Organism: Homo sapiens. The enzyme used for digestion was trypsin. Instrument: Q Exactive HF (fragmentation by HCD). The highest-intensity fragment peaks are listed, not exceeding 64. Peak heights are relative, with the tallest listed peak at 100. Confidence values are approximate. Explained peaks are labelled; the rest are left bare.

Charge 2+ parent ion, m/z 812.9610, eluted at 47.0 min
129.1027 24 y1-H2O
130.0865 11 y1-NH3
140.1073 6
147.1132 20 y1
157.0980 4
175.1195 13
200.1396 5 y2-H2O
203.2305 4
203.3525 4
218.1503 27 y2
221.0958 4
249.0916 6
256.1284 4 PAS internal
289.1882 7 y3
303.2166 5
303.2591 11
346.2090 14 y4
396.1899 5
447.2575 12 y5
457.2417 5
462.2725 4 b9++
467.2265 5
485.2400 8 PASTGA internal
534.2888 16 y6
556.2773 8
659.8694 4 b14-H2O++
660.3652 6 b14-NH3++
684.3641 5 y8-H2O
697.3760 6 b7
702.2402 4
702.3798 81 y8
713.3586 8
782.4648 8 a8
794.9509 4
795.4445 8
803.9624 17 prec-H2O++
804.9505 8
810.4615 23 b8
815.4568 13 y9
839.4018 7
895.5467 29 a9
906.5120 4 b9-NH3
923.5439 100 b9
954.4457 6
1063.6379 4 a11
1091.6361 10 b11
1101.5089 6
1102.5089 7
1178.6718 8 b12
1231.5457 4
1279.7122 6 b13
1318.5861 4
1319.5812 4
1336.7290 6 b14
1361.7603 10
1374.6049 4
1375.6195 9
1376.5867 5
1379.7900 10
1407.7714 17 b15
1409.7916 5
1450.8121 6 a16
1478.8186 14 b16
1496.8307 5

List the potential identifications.
GRGALQNIIPASTGAAK (confidence 99%)

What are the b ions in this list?
b7, b8, b9, b11, b12, b13, b14, b15 and b16.

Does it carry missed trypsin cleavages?
The enzyme failed to cut after R2, giving a count of 1.

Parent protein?
Glyceraldehyde-3-phosphate dehydrogenase (GAPDH, P04406), residues 199 to 215.